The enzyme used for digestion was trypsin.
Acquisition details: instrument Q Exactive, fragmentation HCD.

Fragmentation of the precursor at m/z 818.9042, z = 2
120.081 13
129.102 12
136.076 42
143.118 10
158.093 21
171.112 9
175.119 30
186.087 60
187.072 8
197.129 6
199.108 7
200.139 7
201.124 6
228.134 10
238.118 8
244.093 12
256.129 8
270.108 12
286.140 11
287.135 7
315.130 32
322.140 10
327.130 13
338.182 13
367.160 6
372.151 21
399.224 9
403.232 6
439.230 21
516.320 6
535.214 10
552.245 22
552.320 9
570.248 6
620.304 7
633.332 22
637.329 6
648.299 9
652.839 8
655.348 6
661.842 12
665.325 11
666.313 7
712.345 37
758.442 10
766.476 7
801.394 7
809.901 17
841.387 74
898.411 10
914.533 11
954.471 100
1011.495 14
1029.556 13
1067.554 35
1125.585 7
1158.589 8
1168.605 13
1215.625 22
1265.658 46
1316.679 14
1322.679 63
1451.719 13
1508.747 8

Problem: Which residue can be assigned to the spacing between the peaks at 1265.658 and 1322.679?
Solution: Subtraction gives 57.021, which matches the residue mass of glycine (G) (57.021).

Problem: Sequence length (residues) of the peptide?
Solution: The peptide is 14 residues long.

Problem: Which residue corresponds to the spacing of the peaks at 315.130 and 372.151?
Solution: The step is 57.021; glycine (G) has residue mass 57.021 and matches it.

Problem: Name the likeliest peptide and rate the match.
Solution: (cam)-AGEGPTLLEC(cam)LTYR (prob. 85%)

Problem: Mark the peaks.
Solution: imm Y (136.076), a2+ (158.093), internal-PT-CO (171.112), y1+ (175.119), b2+ (186.087), internal-GE (187.072), internal-PT (199.108), internal-GPT-H2O (238.118), internal-GEG (244.093), internal-GPT (256.129), a3+ (287.135), b3+ (315.130), y2+ (338.182), b4+ (372.151), y3+ (439.230), b6-H2O+ (552.245), y4+ (552.320), b6+ (570.248), y10++ (633.332), y11-H2O++ (652.839), y11++ (661.842), b7-H2O+ (665.325), y5+ (712.345), p-H2O++ (809.901), y6+ (841.387), y7+ (954.471), y8+ (1067.554), y9+ (1168.605), y10+ (1265.658), y11+ (1322.679), y12+ (1451.719), y13+ (1508.747)

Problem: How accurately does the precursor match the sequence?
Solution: Error in ppm: +0.7 (calculated m/z 818.9036).

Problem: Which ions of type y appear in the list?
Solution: y1, y2, y3, y4, y5, y6, y7, y8, y9, y10, y11, y12 and y13.

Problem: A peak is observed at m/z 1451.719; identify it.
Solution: mz=1451.719; ion=y12+; description=the last 12 residues (EGPTLLECLTYR), charge 1+